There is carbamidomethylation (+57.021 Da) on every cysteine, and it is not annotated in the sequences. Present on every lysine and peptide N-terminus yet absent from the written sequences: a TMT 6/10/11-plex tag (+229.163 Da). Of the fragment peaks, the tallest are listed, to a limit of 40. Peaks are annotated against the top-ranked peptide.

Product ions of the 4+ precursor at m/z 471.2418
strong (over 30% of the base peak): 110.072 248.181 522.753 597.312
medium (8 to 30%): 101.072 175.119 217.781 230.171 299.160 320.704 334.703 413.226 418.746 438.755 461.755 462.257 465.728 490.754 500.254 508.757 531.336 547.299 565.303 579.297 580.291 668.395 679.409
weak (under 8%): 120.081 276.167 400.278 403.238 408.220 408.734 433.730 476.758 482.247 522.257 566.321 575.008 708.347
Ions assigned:
y1: 175.119
y2: 276.167
y3: 413.226
y4: 500.254
y5: 597.312
y5^2: 299.160
y8^2: 476.758
b3: 531.336
b4: 668.395
b4^2: 334.703
b5^2: 408.220
b6^2: 465.728
b7^2: 522.753
b8^2: 579.297
y4-H2O: 482.247
y5-NH3: 580.291
y6-NH3: 708.347
Imm-Q: 101.072
Imm-H: 110.072
intact tag: 230.171
Best hit: LTSHM[Oxidation]N[Deamidated]NLQPSHTR - moderate; else LTSHM[Oxidation]NN[Deamidated]LQPSHTR - very low
The fragments leave the site open.

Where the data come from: Species: Rattus norvegicus. Sample conditions: material: adenohypophysis; multiplexed conditions: negative control and GnRH (gonadorelin) treated. The sample was digested using trypsin. Note that the data were acquired on Q Exactive HF with HCD fragmentation.